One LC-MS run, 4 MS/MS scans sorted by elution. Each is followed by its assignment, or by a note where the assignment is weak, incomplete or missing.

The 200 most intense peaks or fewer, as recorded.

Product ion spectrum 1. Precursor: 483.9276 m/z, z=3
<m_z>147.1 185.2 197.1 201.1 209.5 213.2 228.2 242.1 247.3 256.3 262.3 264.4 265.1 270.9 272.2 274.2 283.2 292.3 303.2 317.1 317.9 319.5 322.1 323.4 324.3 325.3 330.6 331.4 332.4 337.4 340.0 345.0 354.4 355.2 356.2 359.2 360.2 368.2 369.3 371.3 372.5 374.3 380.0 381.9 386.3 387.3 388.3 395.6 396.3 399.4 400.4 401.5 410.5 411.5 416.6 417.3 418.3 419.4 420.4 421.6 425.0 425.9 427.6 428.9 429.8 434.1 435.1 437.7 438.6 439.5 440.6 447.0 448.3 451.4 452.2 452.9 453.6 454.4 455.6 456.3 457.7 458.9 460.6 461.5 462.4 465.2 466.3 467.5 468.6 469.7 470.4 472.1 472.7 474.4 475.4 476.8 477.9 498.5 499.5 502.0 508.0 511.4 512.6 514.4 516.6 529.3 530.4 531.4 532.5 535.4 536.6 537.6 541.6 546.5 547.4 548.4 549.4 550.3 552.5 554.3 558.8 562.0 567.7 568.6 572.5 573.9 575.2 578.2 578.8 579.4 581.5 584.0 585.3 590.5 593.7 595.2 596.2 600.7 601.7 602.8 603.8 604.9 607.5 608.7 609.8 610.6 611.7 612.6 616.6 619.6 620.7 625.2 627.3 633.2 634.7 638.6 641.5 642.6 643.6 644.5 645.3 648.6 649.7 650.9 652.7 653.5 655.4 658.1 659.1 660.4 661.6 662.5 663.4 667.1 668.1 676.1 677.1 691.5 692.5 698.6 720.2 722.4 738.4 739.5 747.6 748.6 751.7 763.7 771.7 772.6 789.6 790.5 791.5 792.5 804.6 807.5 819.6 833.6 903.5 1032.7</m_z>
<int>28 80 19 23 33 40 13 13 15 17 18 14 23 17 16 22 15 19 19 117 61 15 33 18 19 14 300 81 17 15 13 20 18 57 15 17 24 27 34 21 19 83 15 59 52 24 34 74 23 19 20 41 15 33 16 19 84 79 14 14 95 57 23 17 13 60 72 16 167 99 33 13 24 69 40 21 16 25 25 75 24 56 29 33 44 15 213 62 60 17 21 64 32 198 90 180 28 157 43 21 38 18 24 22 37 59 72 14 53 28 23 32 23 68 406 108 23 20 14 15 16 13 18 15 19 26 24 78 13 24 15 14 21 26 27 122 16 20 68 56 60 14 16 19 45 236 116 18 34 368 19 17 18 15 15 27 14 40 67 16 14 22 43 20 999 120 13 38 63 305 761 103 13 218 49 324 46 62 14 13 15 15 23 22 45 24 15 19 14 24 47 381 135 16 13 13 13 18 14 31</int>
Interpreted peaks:
- 147.1: y1 +K
- 418.3: y3 +RD
- 547.4: y4 +E
- 660.4: y5 +I
- 330.6: y5++
- 476.8: y7++ +YQ[+0.9840]
- 619.6: y9++ +RE
- 676.1: y10++ +I
- 213.2: b2 +VI
- 369.3: b3 +R
- 498.5: b4 +E
- 661.6: b5 +Y
- 331.4: b5++
- 790.5: b6 +Q[+0.9840]
- 1032.7: b8 +IE
- 595.2: b9++ +R
- 652.7: b10++ +D
- 610.6: y9-H2O++
- 667.1: y10-H2O++
- 185.2: a2 or b3++
- 499.5: b4 isotope
- 548.4: y4 isotope
- 662.5: b5 isotope
- 791.5: b6 isotope
Possible sequences:
  VIREYQ[+0.9840]IERDK (prob. 0.98)

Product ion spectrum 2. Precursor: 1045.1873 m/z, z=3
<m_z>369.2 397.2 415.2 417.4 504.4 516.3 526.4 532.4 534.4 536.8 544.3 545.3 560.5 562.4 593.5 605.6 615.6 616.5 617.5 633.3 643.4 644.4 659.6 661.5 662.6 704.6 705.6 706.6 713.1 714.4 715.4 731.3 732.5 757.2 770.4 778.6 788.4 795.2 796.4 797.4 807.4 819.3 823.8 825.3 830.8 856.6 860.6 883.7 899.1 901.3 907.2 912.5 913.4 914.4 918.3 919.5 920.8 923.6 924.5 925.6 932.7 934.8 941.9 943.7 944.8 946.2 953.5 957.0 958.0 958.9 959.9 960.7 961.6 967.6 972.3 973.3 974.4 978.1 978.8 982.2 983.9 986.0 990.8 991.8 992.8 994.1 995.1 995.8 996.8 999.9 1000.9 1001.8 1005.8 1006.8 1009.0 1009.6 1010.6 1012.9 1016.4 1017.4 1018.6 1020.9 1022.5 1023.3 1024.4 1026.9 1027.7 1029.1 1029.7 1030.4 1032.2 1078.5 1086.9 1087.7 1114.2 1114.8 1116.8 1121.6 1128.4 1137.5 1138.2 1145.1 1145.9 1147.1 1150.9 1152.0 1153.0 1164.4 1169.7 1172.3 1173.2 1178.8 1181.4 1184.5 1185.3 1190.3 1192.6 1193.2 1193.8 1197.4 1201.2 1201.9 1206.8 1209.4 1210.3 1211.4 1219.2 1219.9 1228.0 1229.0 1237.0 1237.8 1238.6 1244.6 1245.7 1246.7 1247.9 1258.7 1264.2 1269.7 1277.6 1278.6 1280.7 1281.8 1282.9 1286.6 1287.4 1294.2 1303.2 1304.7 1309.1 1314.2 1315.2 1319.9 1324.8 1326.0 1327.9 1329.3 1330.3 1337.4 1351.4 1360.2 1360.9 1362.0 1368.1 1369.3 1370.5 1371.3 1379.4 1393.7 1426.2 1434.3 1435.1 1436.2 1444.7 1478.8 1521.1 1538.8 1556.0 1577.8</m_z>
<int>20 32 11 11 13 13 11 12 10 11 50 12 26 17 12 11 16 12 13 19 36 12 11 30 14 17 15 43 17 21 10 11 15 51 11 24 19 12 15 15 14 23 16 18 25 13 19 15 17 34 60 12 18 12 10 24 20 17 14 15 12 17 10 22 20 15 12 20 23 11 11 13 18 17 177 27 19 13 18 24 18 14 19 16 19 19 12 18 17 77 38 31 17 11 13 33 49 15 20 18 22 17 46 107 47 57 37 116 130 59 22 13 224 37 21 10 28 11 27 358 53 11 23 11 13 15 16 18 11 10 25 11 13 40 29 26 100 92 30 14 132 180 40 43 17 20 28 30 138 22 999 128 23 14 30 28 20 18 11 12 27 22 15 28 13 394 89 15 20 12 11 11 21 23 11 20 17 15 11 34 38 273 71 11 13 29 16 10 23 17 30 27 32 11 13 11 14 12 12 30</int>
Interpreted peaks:
- 972.3: y16++
- 1029.7: y17++ +N
- 1086.9: y18++ +D
- 1137.5: y19++ +T
- 1201.9: y20++ +Q
- 1237.0: y21++ +A
- 1286.6: y22++ +V
- 1360.2: y23++ +F
- 1192.6: y20-H2O++
- 1228.0: y21-H2O++
- 397.2: b4-H2O
- 544.3: b5-H2O
- 714.4: b7-H2O
- 545.3: b5-H2O isotope
- 715.4: b7-H2O isotope
Possible sequences:
  EDGIFVAQTDNPWFTPELITN[+0.9840]VQRDVK (prob. 0.45)
  EDGIFVAQTDNPWFTPELITNVQ[+0.9840]RDVK (prob. 0.35)
Positional isomers that this scan does not fully resolve.

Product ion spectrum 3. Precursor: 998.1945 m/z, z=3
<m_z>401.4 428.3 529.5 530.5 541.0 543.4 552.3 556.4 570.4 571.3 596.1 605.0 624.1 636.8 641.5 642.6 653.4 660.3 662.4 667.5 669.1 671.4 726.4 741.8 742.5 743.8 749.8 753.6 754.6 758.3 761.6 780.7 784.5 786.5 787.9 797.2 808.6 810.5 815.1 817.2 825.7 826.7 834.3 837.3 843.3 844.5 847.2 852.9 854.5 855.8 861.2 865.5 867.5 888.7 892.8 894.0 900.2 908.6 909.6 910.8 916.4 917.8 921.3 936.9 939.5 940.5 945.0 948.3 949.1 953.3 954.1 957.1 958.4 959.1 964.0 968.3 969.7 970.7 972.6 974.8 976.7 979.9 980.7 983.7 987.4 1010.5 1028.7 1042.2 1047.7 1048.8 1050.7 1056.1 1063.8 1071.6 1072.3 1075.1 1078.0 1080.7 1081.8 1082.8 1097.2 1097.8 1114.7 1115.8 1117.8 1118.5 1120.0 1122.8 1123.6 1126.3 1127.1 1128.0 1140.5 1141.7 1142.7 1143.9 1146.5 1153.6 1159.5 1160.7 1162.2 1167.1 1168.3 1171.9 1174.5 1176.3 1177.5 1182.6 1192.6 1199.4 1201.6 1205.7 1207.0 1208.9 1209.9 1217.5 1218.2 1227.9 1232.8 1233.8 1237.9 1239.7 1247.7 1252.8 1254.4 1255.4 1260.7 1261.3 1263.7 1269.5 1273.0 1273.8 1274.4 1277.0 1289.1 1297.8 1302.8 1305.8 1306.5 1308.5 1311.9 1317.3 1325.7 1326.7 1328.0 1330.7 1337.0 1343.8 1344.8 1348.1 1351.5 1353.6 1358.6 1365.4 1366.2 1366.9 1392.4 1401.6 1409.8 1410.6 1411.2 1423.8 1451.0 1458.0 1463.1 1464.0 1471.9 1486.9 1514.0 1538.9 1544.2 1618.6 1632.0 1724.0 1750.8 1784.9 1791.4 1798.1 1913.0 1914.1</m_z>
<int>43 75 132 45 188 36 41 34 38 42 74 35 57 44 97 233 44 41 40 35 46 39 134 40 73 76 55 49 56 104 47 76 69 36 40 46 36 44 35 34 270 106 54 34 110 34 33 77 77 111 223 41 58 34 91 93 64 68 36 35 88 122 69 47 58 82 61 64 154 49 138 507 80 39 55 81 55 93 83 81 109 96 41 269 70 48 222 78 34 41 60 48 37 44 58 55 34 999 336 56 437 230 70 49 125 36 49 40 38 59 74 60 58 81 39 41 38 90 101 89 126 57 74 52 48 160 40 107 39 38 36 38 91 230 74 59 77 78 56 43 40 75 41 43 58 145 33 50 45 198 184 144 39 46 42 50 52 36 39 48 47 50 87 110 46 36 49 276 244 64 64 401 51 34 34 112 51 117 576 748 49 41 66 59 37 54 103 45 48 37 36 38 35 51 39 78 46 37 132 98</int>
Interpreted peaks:
- 401.4: y3 +LLR
- 529.5: y4 +Q
- 642.6: y5 +L
- 741.8: y6 +V
- 855.8: y7 +N
- 983.7: y8 +Q
- 1080.7: y9 +P
- 541.0: y9++
- 1208.9: y10 +Q
- 1337.0: y11 +Q
- 1451.0: y12 +N
- 825.7: y14++ +QA
- 861.2: y15++ +A
- 917.8: y16++ +L
- 1269.5: y23++
- 543.4: b5
- 671.4: b6 +Q
- 742.5: b7 +A
- 1028.7: b10 +SQA
- 1159.5: b11 +M
- 1343.8: b13 +LA
- 1471.9: b14 +Q
- 1784.9: b17 +ANQ
- 1913.0: b18 +Q
- 957.1: b18++
- 1176.3: b22++
- 1353.6: b25++ +LQL
- 1409.8: b26++ +L
- 940.5: b9-NH3
- 1141.7: b11-H2O
- 1325.7: y24++ or b13-H2O
- 530.5: y4 isotope
- 1081.8: y9 isotope
- 1209.9: y10 isotope
- 1344.8: b13 isotope
- 1914.1: b18 isotope
Possible sequences:
  N[+0.9840]NILSQASQAMLAQANQQPQNVLQLLR (prob. 0.45)
  NN[+0.9840]ILSQASQAMLAQANQQPQNVLQLLR (prob. 0.25)
  NNILSQ[+0.9840]ASQAMLAQANQQPQNVLQLLR (prob. 0.15)
  NNILSQASQ[+0.9840]AMLAQANQQPQNVLQLLR (prob. 0.10)
Positional isomers that this scan does not fully resolve.

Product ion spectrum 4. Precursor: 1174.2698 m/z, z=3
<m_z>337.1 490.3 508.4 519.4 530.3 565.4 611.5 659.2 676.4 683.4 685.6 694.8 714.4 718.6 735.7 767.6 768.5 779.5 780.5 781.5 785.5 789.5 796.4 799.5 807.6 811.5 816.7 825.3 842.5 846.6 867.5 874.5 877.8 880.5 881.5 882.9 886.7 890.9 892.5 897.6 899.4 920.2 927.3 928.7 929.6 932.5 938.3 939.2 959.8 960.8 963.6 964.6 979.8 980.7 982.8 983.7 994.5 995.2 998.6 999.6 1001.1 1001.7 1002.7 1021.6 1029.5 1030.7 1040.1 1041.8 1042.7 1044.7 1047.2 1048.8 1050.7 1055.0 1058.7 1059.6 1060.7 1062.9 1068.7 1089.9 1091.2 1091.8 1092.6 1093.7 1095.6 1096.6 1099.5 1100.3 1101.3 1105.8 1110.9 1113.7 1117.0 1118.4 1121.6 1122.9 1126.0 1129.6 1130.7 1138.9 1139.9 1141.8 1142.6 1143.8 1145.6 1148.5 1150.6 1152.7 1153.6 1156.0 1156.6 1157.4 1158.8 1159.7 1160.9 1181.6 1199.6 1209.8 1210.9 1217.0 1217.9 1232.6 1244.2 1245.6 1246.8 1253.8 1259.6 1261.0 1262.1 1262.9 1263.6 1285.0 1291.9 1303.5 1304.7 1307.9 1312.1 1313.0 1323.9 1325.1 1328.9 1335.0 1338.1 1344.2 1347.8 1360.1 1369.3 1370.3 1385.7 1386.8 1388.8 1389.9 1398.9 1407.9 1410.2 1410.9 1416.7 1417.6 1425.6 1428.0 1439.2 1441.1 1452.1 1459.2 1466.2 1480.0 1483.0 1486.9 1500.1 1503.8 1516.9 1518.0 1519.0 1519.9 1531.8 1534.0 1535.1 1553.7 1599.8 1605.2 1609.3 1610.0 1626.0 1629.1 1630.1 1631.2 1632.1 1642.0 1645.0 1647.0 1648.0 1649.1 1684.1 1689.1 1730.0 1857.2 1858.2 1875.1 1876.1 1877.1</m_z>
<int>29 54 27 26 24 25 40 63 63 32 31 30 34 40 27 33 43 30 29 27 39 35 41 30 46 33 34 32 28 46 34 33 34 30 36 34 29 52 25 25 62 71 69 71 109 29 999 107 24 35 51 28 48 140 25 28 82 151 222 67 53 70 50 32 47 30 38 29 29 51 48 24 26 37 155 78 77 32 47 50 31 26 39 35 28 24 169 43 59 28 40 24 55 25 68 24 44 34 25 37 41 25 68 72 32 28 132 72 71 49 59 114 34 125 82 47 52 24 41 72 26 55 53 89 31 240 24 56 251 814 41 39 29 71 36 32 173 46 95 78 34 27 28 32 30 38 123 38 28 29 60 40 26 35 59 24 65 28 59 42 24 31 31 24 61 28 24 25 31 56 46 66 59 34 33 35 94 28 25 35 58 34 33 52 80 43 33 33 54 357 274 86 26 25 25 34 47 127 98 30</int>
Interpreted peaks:
- 676.4: y6
- 1001.7: y9 +PDI
- 1058.7: y10 +G
- 1159.7: y11 +T
- 1388.8: y14 +GDG
- 1875.1: y18
- 938.3: y18++
- 994.5: y19++ +I
- 1099.5: y21++ +PI
- 1262.1: y24++ +PNN
- 1312.1: y25++ +V
- 1369.3: y26++ +N[+0.9840]
- 998.6: b10
- 1209.8: b12 +PN
- 1323.9: b13 +N
- 1534.0: b15 +PI
- 1647.0: b16 +I
- 980.7: b10-H2O
- 1630.1: b16-NH3
- 999.6: b10 isotope
- 1002.7: y9 isotope
- 1059.6: y10 isotope
- 1160.9: y11 isotope
- 1325.1: b13 isotope
- 1389.9: y14 isotope
- 1631.2: b16-NH3 isotope
- 1648.0: b16 isotope
- 1876.1: y18 isotope
Possible sequences:
  ITVSNGVLN[+0.9840]VPNNPIIPFIEGDGTGPDIWNAASK (prob. 0.50)
  ITVSN[+0.9840]GVLNVPNNPIIPFIEGDGTGPDIWNAASK (prob. 0.40)
Positional isomers that this scan does not fully resolve.

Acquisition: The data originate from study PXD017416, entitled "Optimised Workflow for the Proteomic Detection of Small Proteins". The sample was taken from Bacillus subtilis subsp. subtilis str. 168. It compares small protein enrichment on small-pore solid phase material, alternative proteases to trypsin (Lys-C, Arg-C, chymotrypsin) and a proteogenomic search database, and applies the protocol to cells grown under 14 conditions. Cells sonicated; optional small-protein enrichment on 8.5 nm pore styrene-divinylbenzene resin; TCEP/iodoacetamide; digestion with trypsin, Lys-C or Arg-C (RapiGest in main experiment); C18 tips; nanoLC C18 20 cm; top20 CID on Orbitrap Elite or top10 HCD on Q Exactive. Experimental condition: strain: 168 trp+; material: cells (intracellular proteins); extract: Lys-C digest; method: LTQ Orbitrap Elite, CID. Digestion: trypsin. Peptide fragmentation: CID. The fragment scans are low resolution (about ±0.5 m/z).